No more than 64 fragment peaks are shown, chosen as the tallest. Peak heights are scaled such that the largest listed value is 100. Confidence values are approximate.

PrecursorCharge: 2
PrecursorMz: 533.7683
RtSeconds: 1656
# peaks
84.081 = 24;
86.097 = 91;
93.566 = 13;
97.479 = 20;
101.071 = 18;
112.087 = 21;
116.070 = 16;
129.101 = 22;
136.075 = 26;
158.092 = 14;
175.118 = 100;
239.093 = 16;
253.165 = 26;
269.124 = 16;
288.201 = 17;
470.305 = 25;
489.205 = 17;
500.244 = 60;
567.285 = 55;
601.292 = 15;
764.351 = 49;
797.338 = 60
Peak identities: {"175.12": "y1 +R", "567.29": "y4 +TYQ", "797.34": "y6 +DD", "500.24": "b4", "601.29": "b5 +T", "764.35": "b6 +Y", "158.09": "y1-NH3", "253.17": "b2-NH3", "86.10": "immonium L/I", "101.07": "immonium Q", "112.09": "immonium R-NH3", "136.08": "immonium Y"}
Putative peptide: LRDDTYQR
Confidence in the match: firm
Chemical formula: C44H71N15O16; Monoisotopic mass: 1065.5203 Da; Bond coverage: 5 of 7; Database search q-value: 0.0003; Organism: Saccharomyces cerevisiae; Observed mass: 1065.522 Da; Order taken from the database: L1-R2

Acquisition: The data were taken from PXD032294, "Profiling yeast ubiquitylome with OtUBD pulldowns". The sample was prepared from Saccharomyces cerevisiae. Enzymatic digestion was performed using trypsin. The data come from Q Exactive.